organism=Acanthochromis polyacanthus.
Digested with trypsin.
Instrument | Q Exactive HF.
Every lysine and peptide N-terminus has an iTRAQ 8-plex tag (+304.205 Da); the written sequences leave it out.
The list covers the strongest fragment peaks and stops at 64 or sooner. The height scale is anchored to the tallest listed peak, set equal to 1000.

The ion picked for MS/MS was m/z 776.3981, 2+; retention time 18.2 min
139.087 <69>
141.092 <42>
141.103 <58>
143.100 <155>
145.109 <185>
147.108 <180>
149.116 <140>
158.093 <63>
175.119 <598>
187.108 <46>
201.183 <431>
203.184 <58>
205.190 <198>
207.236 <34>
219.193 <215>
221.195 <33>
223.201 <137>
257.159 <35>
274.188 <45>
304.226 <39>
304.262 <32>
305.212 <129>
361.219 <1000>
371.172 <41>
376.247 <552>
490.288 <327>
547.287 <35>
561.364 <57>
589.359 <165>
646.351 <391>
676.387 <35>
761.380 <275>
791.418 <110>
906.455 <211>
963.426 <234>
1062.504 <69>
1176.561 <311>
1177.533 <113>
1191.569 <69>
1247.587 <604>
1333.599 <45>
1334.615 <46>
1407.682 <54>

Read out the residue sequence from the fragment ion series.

For precursor m/z 776.3981 and charge 2+: neutral mass 1550.782 Da.

Starting from water plus a proton (19.018), the y series reads from the C-terminus:
y1 175.119: +156.101 = R
y2 274.188: +99.069 = V
y3 361.219: +87.031 = S
y ion 547.287: +186.068 = tentatively W, or A + D, or E + G, order unknown
y ion 646.351: +99.064 = V
y ion 761.380: +115.029 = D
y ion 963.426: +202.046 = tentatively D + S, order unknown
y ion 1062.504: +99.078 = V
y ion 1176.561: +114.057 = N
Remainder from the last y ion to MH+: 375.23 = A with the terminal +304.21

Take a proton (1.007) as the start and read the b series from the N-terminus:
b1 376.247: +375.240 = A with the terminal +304.21
b2 490.288: +114.041 = N
b3 589.359: +99.071 = V
b4 676.387: +87.028 = S
b5 791.418: +115.031 = D
b6 906.455: +115.037 = D
b ion 1191.569: +285.114 = an unassigned stretch
From the final b ion to the full peptide (MH+, water subtracted): 342.21 = an unassigned stretch

These steps get as far as ANVSDDV[gap 186.068]SVR, leaving the gaps open.

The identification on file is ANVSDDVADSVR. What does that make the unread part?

Gap 186.068 -> AD (186.064)
The whole peptide comes to 1550.784 Da, against 1550.782 measured.

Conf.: 0.99
Interpreted peaks: y1-NH3 158.09, y1 175.12, int. VS 187.11, y2-NH3 257.16, y2 274.19, intact tag 305.21, y3 361.22, b1 376.25, b2 490.29, y5 547.29, a3 561.36, b3 589.36, y6 646.35, b4 676.39, y7 761.38, b5 791.42, b6 906.46, y9 963.43, y10 1062.50, y11 1176.56, b9 1191.57